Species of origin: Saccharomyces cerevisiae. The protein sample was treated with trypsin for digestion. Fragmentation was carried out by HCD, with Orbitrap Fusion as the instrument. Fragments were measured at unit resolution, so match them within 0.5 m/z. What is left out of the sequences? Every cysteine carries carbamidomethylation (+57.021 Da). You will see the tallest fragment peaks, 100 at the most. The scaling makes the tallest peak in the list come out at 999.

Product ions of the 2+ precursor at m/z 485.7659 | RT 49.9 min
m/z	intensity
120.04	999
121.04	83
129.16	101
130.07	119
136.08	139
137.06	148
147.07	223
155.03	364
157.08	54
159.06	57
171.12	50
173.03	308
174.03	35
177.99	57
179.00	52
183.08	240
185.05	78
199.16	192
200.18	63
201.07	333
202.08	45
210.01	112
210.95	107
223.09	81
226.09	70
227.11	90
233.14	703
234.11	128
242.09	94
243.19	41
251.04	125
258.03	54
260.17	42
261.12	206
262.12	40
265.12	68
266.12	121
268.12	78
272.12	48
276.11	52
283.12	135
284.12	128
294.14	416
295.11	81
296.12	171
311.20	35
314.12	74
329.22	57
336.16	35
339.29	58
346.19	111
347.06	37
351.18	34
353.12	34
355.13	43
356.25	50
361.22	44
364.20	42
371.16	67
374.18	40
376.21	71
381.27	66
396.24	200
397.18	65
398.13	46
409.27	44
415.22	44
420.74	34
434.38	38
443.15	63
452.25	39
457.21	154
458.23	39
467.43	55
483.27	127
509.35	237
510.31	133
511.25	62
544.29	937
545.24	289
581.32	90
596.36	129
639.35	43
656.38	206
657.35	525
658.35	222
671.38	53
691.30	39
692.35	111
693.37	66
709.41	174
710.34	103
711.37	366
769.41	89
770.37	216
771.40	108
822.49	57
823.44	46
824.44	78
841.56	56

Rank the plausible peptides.
EALISYFK, confident, 99%

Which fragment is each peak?
120.04 = F immonium; 129.16 = y1-H2O; 130.07 = y1-NH3; 136.08 = Y immonium; 147.07 = y1; 173.03 = a2; 183.08 = b2-H2O; 201.07 = b2; 276.11 = y2-H2O; 294.14 = y2; 296.12 = b3-H2O; 314.12 = b3; 409.27 = b4-H2O; 457.21 = y3; 458.23 = y3 M+1; 544.29 = y4; 545.24 = y4 M+1; 639.35 = y5-H2O; 657.35 = y5; 658.35 = y5 M+1; 770.37 = y6; 771.40 = y6 M+1

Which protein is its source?
Elongation factor 1-gamma 2 (TEF4, P36008), residues 18 to 25.

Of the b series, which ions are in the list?
b2 and b3.

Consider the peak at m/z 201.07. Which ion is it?
The ion b2 gives the peak at m/z 201.07; it corresponds to the first 2 residues (EA), charge 1+.